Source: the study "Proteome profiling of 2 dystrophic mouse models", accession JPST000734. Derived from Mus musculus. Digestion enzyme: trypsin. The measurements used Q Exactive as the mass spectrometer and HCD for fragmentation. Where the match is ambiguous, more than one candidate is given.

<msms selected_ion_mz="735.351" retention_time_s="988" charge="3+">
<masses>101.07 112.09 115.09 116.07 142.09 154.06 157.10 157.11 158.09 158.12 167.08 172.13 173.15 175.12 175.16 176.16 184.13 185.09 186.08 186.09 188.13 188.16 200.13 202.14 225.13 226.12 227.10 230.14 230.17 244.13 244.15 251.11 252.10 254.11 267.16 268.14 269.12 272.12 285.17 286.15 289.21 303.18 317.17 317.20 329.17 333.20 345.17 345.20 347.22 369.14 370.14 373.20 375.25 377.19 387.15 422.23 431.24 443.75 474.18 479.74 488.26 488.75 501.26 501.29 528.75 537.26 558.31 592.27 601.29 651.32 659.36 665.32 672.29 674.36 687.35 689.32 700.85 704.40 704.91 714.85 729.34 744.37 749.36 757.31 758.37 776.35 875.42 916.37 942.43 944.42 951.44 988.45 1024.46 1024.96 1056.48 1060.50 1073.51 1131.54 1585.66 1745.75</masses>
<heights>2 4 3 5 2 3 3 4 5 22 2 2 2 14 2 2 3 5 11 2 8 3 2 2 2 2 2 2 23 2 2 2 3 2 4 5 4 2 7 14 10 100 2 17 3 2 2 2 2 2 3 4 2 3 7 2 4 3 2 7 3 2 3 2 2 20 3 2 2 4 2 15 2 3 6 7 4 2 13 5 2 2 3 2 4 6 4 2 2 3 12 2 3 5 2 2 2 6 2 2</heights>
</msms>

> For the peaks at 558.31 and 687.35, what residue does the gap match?
Measured gap 129.04 versus residue mass 129.04: a match to glutamate (E).

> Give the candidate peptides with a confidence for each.
[+229.1629]-SPSGERDDAGQVSPSSDQR - 0.99

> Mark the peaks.
303.18,y2
230.17,intact tag
537.26,b8^2
317.20,b1
665.32,b11^2
286.15,y2-NH3
175.12,y1
951.44,b17^2
289.21,a1
689.32,y6
479.74,b7^2
285.17,y2-H2O
387.15,internal-PSSD
687.35,b5
776.35,y7
1131.54,y11
714.85,b12^2
158.09,y1-NH3
185.09,internal-PS
758.37,b13^2
157.11,y1-H2O
112.09,imm R-NH3
875.42,y8
944.42,y18^2
558.31,b4
749.36,b13-H2O^2
157.10,internal-PS-CO
345.17,y6^2
422.23,b6^2
601.29,b10^2
501.29,b3
1056.48,b8-NH3
942.43,b17-H2O^2
101.07,imm Q
592.27,y5
254.11,internal-SPS-H2O
1073.51,b8
729.34,precursor-H2O^3
659.36,a5
1060.50,y10
272.12,internal-SPS
528.75,b8-NH3^2
672.29,y6-NH3
186.09,internal-GQ
167.08,internal-PS-H2O

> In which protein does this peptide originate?
Synemin (Synm, Q70IV5), residues 1075 to 1093.

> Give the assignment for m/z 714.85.
For m/z 714.85, the assignment is b12^2: the first 12 residues (SPSGERDDAGQV), charge 2+.

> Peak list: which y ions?
y1, y2, y5, y6, y7, y8, y10, y11 and y18.